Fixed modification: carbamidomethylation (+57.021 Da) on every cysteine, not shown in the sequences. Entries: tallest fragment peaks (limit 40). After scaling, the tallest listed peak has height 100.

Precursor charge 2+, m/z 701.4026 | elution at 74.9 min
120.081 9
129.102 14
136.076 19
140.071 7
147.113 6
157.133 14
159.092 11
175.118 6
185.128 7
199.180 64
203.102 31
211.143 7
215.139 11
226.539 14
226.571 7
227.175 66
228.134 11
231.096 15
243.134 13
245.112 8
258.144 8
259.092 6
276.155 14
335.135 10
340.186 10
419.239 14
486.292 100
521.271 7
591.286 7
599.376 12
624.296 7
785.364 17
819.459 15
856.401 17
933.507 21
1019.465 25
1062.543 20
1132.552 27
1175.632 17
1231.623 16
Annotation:
m/z 147.113: y1 +K
m/z 276.155: y2 +E
m/z 486.292: y4 +PI
m/z 599.376: y5 +I
m/z 819.459: y7 +GY
m/z 933.507: y8 +N
m/z 1062.543: y9 +E
m/z 1175.632: y10 +L
m/z 227.175: b2 +IL
m/z 129.102: y1-H2O
m/z 258.144: y2-H2O
m/z 199.180: a2
m/z 211.143: internal IP
m/z 215.139: internal LE-CO
m/z 243.134: internal LE
m/z 335.135: internal NGY
m/z 340.186: internal PIE
m/z 136.076: Imm-Y
Ranked matches:
1. ILLENGYIPIEK 50%
2. ILLENGYIPLEK 50%
These differ only by I and L, which have the same mass.
Apparently also in the isolation window: TEQGDLNLVLYAGHGDFPR [z=3] - y1 175.118, b2 231.096, y3 419.239, y5 591.286, y7 785.364, y8 856.401, y9 1019.465, y10 1132.552, y11 1231.623

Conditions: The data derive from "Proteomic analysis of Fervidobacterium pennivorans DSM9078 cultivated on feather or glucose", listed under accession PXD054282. Organism(s): Fervidobacterium pennivorans DSM 9078. The sample: strain: DSM 9078; genome: CP003260. The digest was prepared with trypsin. Data were collected on Orbitrap Exploris 480.